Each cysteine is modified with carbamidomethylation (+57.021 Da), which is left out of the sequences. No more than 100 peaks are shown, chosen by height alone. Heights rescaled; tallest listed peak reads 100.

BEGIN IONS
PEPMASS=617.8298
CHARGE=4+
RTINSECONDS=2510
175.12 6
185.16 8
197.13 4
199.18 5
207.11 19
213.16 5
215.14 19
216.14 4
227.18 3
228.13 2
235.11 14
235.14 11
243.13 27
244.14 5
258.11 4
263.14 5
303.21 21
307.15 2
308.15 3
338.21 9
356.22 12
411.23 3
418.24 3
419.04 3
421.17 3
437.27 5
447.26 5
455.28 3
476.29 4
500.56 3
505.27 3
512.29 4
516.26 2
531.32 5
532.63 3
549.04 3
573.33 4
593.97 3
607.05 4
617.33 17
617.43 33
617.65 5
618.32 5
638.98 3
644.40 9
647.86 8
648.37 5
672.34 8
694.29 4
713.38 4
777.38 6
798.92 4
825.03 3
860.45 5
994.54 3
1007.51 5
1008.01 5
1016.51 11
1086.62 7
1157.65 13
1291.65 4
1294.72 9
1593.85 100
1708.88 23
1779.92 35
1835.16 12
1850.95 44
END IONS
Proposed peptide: ELLVYAADPAMHAASGNLLLDKR, probability 99%
Modifications: none | Mass error: +0.3 ppm | Share of listed intensity explained: 73% | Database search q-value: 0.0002 | Residues the ladder does not order: E1-L2, P9-A10, A14-L18
Fragment annotation: 175.12 y1, 185.16 internal LV-CO, 199.18 internal LL-CO, 207.11 internal YA-CO, 213.16 internal LV, 215.14 a2, 216.14 a2 isotope, 227.18 internal LL, 228.13 internal NL, 235.11 internal YA, 235.14 internal VY-CO, 243.13 b2, 244.14 b2 isotope, 258.11 internal AAD, 263.14 internal VY, 303.21 y2, 338.21 b3-H2O, 356.22 b3, 418.24 y3, 421.17 internal YAAD, 437.27 b4-H2O, 447.26 internal LVYA, 455.28 b4, 531.32 y4, 593.97 y17+++, 644.40 y5, 647.86 y12++, 713.38 y13++, 1007.51 y19++, 1008.01 y19++ isotope, 1086.62 y10, 1157.65 y11, 1294.72 y12, 1593.85 y15, 1708.88 y16, 1779.92 y17, 1850.95 y18

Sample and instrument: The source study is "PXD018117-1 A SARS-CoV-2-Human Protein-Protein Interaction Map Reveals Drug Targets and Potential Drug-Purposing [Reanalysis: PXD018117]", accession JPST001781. Protein cleavage by trypsin. The instrument in this experiment was Q Exactive Plus.